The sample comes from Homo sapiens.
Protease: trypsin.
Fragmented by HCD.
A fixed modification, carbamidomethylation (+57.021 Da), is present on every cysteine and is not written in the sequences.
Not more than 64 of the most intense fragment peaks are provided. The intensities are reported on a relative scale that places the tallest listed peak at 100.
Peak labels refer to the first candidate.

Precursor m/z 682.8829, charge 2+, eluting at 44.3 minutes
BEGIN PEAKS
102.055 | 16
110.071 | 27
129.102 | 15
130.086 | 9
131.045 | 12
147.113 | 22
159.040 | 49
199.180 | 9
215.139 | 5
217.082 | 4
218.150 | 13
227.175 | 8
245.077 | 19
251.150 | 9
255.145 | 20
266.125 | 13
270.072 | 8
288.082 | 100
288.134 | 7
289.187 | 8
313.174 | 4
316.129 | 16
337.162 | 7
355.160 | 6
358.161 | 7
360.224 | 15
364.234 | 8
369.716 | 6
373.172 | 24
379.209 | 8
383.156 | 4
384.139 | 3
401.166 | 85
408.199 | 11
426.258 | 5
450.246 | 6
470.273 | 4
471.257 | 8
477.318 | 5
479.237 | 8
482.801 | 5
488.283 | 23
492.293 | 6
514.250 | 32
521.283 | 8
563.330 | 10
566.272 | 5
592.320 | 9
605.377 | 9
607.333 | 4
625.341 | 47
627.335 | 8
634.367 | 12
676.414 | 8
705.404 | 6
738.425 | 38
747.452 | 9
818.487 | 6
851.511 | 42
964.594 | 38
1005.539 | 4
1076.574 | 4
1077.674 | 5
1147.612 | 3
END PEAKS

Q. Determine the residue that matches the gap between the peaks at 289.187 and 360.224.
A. A gap of 71.037 fits alanine (A), residue mass 71.037.

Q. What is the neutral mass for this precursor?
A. The expression (m/z − 1.00728) × 2 evaluates to 1363.751 Da.

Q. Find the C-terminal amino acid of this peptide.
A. Lysine, i.e. K.

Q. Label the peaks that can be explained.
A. 147.11 y1, 218.15 y2, 289.19 y3, 360.22 y4, 488.28 y5, 625.34 y6, 313.17 y6++, 738.43 y7, 369.72 y7++, 851.51 y8, 426.26 y8++, 964.59 y9, 482.80 y9++, 1077.67 y10, 159.04 b1, 288.08 b2, 401.17 b3, 514.25 b4, 627.34 b5, 1005.54 b8, 1076.57 b9, 1147.61 b10, 129.10 y1-H2O, 130.09 y1-NH3, 471.26 y5-NH3, 270.07 b2-H2O, 383.16 b3-H2O, 131.05 a1, 373.17 a3, 199.18 internal-IL-CO, 227.18 internal-IL, 251.15 internal-LH, 266.13 internal-HQ, 337.16 internal-HQA, 364.23 internal-LLH, 379.21 internal-LHQ, 408.20 internal-HQAA, 450.25 internal-LHQA, 477.32 internal-LLLH, 492.29 internal-LLHQ, 102.06 immonium E, 110.07 immonium H

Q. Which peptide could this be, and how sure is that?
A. [+43.0058]-DEILLLHQAAAK [0.99]

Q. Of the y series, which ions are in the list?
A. y1, y2, y3, y4, y5, y6, y7, y8, y9 and y10.

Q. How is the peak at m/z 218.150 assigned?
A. The ion y2 gives the peak at m/z 218.150; it corresponds to the last 2 residues (AK), charge 1+.